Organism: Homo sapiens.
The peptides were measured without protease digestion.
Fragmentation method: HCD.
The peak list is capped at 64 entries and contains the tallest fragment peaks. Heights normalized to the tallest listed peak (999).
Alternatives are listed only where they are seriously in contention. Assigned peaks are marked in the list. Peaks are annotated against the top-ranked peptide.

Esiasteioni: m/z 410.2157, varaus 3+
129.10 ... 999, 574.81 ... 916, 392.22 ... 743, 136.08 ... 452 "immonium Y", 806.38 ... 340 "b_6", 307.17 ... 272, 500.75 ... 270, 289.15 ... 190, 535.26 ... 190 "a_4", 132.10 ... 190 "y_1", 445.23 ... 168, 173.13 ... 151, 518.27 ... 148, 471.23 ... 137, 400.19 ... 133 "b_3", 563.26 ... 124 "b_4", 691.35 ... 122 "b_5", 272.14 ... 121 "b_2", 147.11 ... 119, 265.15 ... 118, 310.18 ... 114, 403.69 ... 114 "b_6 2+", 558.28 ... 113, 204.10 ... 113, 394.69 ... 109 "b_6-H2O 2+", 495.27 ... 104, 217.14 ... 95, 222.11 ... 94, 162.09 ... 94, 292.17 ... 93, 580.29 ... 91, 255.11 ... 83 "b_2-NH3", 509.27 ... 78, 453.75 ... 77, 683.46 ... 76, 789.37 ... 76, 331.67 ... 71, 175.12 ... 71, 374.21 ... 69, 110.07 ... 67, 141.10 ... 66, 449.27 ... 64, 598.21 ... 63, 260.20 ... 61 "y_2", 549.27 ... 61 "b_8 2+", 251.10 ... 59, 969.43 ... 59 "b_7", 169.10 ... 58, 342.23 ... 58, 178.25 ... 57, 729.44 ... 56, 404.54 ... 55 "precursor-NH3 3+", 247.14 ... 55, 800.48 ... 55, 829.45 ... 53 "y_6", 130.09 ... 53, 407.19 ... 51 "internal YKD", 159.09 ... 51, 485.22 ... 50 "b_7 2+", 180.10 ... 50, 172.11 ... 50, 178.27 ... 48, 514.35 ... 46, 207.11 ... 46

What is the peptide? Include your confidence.
DRQYKDYKI (99%)

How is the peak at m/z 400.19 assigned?
The ion observed at m/z 400.19 is b_3. It represents the first 3 residues (DRQ), charge 1+.

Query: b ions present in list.
b2, b3, b4, b5, b6, b7 and b8.

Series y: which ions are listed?
y1, y2 and y6.